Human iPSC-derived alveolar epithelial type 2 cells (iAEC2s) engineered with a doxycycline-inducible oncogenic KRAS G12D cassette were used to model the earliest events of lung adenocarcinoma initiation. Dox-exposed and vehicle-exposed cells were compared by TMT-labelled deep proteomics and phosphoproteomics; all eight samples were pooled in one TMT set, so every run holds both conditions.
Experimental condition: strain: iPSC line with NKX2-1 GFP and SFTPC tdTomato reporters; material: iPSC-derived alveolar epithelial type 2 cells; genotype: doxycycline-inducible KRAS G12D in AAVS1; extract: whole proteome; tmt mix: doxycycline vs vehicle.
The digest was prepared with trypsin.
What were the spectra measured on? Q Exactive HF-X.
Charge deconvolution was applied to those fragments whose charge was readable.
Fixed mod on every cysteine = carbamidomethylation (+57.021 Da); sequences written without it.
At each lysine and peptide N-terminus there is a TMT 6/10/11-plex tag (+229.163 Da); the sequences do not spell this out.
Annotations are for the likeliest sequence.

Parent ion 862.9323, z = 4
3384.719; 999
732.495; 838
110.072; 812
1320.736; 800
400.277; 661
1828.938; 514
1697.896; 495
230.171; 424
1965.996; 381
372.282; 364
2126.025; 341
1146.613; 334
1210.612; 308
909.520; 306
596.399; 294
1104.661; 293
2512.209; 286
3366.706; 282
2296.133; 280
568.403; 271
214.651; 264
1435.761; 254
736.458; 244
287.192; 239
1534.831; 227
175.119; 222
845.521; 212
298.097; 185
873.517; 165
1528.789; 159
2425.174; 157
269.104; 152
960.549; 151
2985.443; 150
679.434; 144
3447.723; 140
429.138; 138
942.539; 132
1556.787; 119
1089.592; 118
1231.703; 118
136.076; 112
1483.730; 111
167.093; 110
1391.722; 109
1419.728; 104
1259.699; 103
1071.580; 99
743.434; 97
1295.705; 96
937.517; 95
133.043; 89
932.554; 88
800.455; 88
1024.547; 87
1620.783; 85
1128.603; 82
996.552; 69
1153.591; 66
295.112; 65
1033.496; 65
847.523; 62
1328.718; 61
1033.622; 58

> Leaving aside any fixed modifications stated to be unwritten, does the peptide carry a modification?
Yes, it carries oxidation on M5.

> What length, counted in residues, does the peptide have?
It contains 27 residues.

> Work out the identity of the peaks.
110.072 is immonium H, 133.043 is immonium C(cam), 136.076 is immonium Y, 175.119 is y1, 230.171 is tag ion, 287.192 is b1, 295.112 is int(MY), 298.097 is int(CH), 372.282 is a2, 400.277 is b2, 429.138 is int(CHM), 568.403 is a4, 596.399 is b4, 679.434 is b5-64, 732.495 is y4, 736.458 is b6-64, 743.434 is b5, 800.455 is b6, 847.523 is y5, 873.517 is b7-64, 909.520 is a7, 937.517 is b7, 960.549 is b8-64, 996.552 is a8, 1024.547 is b8, 1033.622 is y7, 1089.592 is b9-64, 1104.661 is y8, 1146.613 is b10-64, 1153.591 is b9, 1210.612 is b10, 1259.699 is b11-64, 1320.736 is y10, 1419.728 is b12-64, 1435.761 is y11, 1483.730 is b12, 1534.831 is y12, 1556.787 is b13-64, 1620.783 is b13, 1697.896 is y13, 1828.938 is y14, 1965.996 is y15, 2126.025 is y16, 2296.133 is y18, 2425.174 is y19, 2512.209 is y20, 2985.443 is y25-64

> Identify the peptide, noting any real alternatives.
GIPVM[Oxidation]GHSEGICHMYVDSEASVDKVTR
Estimated probability: 0.99